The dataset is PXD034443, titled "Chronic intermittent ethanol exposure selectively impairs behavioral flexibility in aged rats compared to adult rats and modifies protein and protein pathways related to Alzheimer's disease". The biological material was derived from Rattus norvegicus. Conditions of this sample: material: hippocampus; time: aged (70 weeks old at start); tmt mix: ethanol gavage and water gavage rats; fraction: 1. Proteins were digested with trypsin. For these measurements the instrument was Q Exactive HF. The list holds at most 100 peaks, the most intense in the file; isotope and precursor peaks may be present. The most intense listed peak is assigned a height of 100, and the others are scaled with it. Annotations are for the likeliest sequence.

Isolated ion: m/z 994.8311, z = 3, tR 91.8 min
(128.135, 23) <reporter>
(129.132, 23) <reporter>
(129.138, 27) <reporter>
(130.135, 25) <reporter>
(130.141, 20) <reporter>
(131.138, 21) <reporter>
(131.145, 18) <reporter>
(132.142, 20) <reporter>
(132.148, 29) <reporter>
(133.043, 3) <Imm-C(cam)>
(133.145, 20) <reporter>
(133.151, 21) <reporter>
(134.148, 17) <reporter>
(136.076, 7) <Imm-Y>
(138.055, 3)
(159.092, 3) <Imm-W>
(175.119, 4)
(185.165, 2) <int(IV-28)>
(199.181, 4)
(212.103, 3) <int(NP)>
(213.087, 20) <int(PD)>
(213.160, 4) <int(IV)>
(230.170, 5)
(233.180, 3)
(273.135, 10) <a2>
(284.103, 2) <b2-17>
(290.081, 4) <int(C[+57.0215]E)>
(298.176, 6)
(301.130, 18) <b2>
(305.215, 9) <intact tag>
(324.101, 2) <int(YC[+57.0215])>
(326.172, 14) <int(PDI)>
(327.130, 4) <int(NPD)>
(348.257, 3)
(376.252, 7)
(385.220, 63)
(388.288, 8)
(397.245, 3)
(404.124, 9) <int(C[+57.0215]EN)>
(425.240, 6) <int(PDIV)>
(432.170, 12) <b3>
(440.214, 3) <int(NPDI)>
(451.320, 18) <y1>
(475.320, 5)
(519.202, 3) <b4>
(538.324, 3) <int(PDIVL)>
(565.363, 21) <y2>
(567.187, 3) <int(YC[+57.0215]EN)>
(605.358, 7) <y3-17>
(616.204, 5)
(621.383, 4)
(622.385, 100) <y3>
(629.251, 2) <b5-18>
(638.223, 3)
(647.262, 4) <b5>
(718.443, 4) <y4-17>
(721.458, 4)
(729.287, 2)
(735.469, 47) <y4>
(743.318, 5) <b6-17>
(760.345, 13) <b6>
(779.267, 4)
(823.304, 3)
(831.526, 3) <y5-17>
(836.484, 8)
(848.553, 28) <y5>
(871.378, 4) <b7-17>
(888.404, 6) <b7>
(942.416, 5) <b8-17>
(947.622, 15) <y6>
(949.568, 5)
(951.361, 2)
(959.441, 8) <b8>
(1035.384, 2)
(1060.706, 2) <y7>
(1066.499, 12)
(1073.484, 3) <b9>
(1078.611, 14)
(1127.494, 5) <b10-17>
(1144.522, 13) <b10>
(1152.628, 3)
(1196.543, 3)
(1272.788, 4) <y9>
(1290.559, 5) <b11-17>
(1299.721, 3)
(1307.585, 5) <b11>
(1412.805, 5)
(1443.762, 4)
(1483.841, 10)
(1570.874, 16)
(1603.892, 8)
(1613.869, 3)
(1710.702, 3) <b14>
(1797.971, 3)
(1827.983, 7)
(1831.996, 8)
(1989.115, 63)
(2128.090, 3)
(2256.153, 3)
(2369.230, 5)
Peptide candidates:
1) NWMSQLQANAYC[+57.0215]ENPDIVLIGNK[+304.2071] (high, 99%)
Mods: carbamidomethylation on C12 and a TMTpro tag on K23; Elemental formula: C124[13C]7H205N33[15N]2O40S2; Monoisotopic mass: 2981.4700 Da; Mass error: +0.5 ppm; Backbone bonds with an ion: 18 of 22; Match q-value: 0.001; Protein: Ras-related protein Rab-27B (Rab27b, Q99P74); Location: 112-134; Taxon: Rattus norvegicus; Precursor neutral mass: 2981.471 Da; Stretches of unproven order: N1-W2, C12-N14, P15-D16